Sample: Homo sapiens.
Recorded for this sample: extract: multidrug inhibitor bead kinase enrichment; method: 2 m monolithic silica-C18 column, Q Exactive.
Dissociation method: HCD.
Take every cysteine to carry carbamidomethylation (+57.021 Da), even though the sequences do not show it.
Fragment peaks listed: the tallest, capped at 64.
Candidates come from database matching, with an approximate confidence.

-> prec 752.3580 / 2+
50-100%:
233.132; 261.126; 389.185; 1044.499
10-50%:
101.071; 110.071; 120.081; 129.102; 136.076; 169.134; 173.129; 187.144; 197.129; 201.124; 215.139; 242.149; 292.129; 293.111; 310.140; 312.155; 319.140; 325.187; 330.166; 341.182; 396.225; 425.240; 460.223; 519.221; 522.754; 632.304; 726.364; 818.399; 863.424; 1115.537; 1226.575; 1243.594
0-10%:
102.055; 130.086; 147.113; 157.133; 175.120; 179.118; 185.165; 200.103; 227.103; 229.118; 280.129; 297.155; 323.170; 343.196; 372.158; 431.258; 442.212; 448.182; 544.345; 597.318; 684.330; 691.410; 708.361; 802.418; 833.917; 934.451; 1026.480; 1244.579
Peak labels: 319.140 is y2, 448.182 is y3, 519.221 is y4, 632.304 is y5, 818.399 is y7, 1044.499 is y9, 522.754 is y9++, 1115.537 is y10, 1243.594 is y11, 261.126 is b2, 389.185 is b3, 460.223 is b4, 1026.480 is y9-H2O, 1226.575 is y11-NH3, 197.129 is b2-CH4SO, 325.187 is b3-CH4SO, 372.158 is b3-NH3, 396.225 is b4-CH4SO, 442.212 is b4-H2O, 233.132 is a2, 200.103 is internal QA, 227.103 is internal PE, 242.149 is internal LQ, 297.155 is internal QAP, 101.071 is imm. Q, 102.055 is imm. E, 110.071 is imm. H, 136.076 is imm. Y
Peptide: M[Oxidation]LQAPESVLAEHY
Match confidence: very high, 99%
Molecular formula: C66H102N16O22S
Bonds covered: 8 of 12
Protein: Nucleoside diphosphate kinase, mitochondrial (NME4, O00746)
Protein positions: 73-85
Taxon: Homo sapiens